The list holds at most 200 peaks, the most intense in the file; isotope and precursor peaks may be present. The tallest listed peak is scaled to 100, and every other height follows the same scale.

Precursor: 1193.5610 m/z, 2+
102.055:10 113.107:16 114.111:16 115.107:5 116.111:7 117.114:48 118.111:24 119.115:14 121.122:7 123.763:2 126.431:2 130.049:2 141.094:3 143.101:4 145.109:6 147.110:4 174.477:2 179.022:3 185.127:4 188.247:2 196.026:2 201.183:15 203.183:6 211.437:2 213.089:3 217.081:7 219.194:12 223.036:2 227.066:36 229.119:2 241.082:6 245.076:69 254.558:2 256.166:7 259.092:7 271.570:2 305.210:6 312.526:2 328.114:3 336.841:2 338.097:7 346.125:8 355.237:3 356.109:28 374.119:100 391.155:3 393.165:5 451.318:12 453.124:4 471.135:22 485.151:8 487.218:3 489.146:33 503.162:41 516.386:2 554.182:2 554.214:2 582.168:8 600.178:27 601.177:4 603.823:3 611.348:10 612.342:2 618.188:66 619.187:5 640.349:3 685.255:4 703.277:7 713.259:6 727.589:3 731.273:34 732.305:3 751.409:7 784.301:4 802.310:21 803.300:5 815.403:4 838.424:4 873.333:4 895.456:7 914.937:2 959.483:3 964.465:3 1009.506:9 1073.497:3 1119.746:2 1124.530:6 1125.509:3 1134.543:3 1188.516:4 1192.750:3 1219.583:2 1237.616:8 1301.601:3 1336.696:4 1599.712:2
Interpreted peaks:
y1 451.32
y2 611.35
y4 815.40
y7 1073.50
y8 1188.52
y9 1301.60
b1 130.05
b2 245.08
b3 374.12
b4 503.16
b5 618.19
b6 731.27
b7 802.31
b8 873.33
y4-CH4SO 751.41
y6-CH4SO 895.46
y7-CH4SO 1009.51
y8-CH4SO 1124.53
y9-CH4SO 1237.62
b2-H2O 227.07
b3-H2O 356.11
b4-H2O 485.15
b5-H2O 600.18
b6-H2O 713.26
b7-H2O 784.30
a1 102.06
a2 217.08
a3 346.13
a6 703.28
internal IA 185.13
internal DI 229.12
internal EE-H2O 241.08
internal IAA 256.17
internal EE 259.09
internal DEED 489.15
tag ion 305.21
reporter 113.11
reporter 114.11
reporter 115.11
reporter 116.11
reporter 117.11
reporter 118.11
reporter 119.12
reporter 121.12
b5-H2O 13C 601.18
b5 13C 619.19
First choice: [Acetyl]-SDEEDIAALVIDNGSGM[Oxidation]C[Carbamidomethyl]K[iTRAQ8plex], probability 0.99
PTMs: acetylation on the N-terminus, oxidation on M17, carbamidomethylation on C18 and an iTRAQ 8-plex tag on K19; Chemical formula: C90[13C]7H160N25[15N]O39S2; Error: +3.8 ppm; Bond coverage: 14 of 18; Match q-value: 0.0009; Order taken from the database: L9-V10, N13-S15, G16-M17

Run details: Organism: Phaeodactylum tricornutum. Recorded for this sample: material: cells. Digested with trypsin. Tandem mass spectra were obtained on LTQ Orbitrap Velos.